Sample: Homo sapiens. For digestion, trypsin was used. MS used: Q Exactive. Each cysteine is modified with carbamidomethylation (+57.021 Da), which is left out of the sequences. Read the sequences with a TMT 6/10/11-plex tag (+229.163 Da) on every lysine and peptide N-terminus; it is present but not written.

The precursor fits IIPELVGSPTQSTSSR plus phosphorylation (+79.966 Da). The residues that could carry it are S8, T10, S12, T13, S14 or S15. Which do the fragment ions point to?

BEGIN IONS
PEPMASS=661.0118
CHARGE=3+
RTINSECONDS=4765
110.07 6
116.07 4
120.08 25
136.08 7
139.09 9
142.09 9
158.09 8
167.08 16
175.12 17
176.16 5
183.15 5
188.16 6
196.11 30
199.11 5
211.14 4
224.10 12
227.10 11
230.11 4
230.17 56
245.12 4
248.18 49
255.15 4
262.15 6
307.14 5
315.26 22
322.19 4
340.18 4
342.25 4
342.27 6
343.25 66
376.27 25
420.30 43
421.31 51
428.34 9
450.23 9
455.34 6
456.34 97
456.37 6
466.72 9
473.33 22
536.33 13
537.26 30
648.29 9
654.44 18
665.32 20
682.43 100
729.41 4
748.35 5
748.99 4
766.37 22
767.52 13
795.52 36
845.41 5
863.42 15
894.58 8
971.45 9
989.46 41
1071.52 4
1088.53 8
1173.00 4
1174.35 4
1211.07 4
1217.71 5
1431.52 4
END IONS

Result: site S8, IIPELVGS(ph)PTQSTSSR. Ion(s) y7+ at 766.37 and y8+ at 863.42: match for S8, no match for T10. The modification must be on S8, not on S12, to fit y5+ at 537.26, y6+ at 665.32 and y7+ at 766.37. The evidence from y5+ at 537.26, y6+ at 665.32 and y7+ at 766.37 fits S8 and not T13.

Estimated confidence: 99%
Annotation:
ion	m/z
y1-NH3+	158.09
y1+	175.12
int(IP-CO)	183.15
int(PT)	199.11
int(IP)	211.14
int(PE)	227.10
int(TQ)	230.11
tag ion	230.17
y2-NH3+	245.12
y2+	262.15
a1+	315.26
int(IPE)	340.18
b1+	343.25
a2+	428.34
y4+	450.23
b2+	456.34
y9-H3PO4++	466.72
y5+	537.26
y6-NH3+	648.29
a4+	654.44
y6+	665.32
b4+	682.43
y7-H2O+	748.35
y7+	766.37
a5+	767.52
b5+	795.52
y8-H2O+	845.41
y8+	863.42
b6+	894.58
y10-H3PO4+	989.46
y11-H3PO4+	1088.53